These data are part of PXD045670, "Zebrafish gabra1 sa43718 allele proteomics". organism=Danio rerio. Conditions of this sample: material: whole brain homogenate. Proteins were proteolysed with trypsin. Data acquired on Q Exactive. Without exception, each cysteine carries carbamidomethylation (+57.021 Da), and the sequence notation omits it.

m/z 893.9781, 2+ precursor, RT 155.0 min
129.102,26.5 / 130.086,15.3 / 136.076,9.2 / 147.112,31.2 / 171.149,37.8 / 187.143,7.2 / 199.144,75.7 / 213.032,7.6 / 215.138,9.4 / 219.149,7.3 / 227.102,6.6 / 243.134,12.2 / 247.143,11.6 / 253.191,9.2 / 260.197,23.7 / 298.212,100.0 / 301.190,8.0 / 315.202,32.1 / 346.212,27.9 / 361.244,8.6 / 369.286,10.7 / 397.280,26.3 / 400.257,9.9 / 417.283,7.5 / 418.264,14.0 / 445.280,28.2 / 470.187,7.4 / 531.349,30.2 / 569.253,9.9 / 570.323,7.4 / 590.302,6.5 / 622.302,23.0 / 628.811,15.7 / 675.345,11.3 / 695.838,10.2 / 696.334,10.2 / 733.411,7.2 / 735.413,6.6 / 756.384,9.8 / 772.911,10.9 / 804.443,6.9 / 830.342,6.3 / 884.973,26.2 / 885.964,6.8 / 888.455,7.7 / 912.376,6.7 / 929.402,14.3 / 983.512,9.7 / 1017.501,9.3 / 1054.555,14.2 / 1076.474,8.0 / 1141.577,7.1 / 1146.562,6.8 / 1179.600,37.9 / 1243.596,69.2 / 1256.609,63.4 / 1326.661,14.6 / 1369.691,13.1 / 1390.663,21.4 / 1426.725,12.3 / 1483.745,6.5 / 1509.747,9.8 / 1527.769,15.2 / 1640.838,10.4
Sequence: LEIERDNLASDLGTLK [0.99]
Modifications: none | Molecular formula: C76H131N21O28 | Mass error: -3.1 ppm | Explained intensity: 36% | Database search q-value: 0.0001 | Protein: Glial fibrillary acidic protein (gfap, Q58EE9) | Residues: 149-164 | Observed mass: 1785.942 Da | Residues the ladder does not order: L1-E2, I3-D6, N7-L8
Matched peaks:
129.102,26.5 y1-H2O / 130.086,15.3 y1-NH3 / 136.076,9.2 none / 147.112,31.2 y1 / 171.149,37.8 none / 187.143,7.2 none / 199.144,75.7 none / 213.032,7.6 none / 215.138,9.4 a2 / 219.149,7.3 none / 227.102,6.6 none / 243.134,12.2 b2 / 247.143,11.6 none / 253.191,9.2 none / 260.197,23.7 y2 / 298.212,100.0 none / 301.190,8.0 none / 315.202,32.1 none / 346.212,27.9 none / 361.244,8.6 y3 / 369.286,10.7 none / 397.280,26.3 none / 400.257,9.9 y4-H2O / 417.283,7.5 none / 418.264,14.0 y4 / 445.280,28.2 none / 470.187,7.4 none / 531.349,30.2 y5 / 569.253,9.9 none / 570.323,7.4 none / 590.302,6.5 none / 622.302,23.0 none / 628.811,15.7 b11++ / 675.345,11.3 none / 695.838,10.2 none / 696.334,10.2 none / 733.411,7.2 y7 / 735.413,6.6 none / 756.384,9.8 b6 / 772.911,10.9 y14++ / 804.443,6.9 y8 / 830.342,6.3 none / 884.973,26.2 p-H2O++ / 885.964,6.8 none / 888.455,7.7 none / 912.376,6.7 none / 929.402,14.3 none / 983.512,9.7 b8 / 1017.501,9.3 none / 1054.555,14.2 b9 / 1076.474,8.0 none / 1141.577,7.1 b10 / 1146.562,6.8 none / 1179.600,37.9 none / 1243.596,69.2 none / 1256.609,63.4 b11 / 1326.661,14.6 none / 1369.691,13.1 b12 / 1390.663,21.4 none / 1426.725,12.3 b13 / 1483.745,6.5 none / 1509.747,9.8 b14-H2O / 1527.769,15.2 b14 / 1640.838,10.4 b15
Probably mixed in: VVVVFPEENVNM[Oxidation]VPAK [z=2] - 199.144 -> b2; 298.212 -> b3; 315.202 -> y3; 397.280 -> b4; 675.345 -> y6; 888.455 -> y8; 1017.501 -> y9; 1243.596 -> y11; 1390.663 -> y12